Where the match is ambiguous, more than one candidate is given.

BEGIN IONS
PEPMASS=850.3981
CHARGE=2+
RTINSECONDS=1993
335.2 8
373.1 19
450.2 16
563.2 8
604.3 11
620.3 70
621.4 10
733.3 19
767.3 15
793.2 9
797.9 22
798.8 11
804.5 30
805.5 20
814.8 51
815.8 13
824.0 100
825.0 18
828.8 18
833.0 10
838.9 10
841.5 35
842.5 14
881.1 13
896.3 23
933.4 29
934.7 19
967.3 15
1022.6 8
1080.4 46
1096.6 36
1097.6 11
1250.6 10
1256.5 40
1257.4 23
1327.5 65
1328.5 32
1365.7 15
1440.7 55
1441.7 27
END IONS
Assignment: MQIAC[Carbamidomethyl]YEALGLDGMK 99%
Mass error: +2.2 ppm | Explained intensity: 68% | Bonds covered: 11 of 14 | Species: Eubacterium limosum
Annotation: y3 at 335.2, b3 at 373.1, y4 at 450.2, y5 at 563.2, b5 at 604.3, y6 at 620.3, y6+i at 621.4, y7 at 733.3, b6 at 767.3, y8 at 804.5, y8+i at 805.5, p-18(2+) at 841.5, b7 at 896.3, y9 at 933.4, b8 at 967.3, b9 at 1080.4, y10 at 1096.6, y10+i at 1097.6, b11 at 1250.6, y11 at 1256.5, y11+i at 1257.4, y12 at 1327.5, y12+i at 1328.5, b12 at 1365.7, y13 at 1440.7, y13+i at 1441.7

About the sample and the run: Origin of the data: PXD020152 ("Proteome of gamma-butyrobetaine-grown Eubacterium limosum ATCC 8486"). Sample: Eubacterium limosum. Experimental condition: strain: ATCC 8486; genome: CP019962.1; material: cells; treatment: gamma-butyrobetaine as growth substrate; dose: 50 mM; medium: defined anaerobic low salt medium. Digestion enzyme: trypsin. Instrument of acquisition: Orbitrap Fusion. Expect fragment mass errors of up to 0.5 m/z.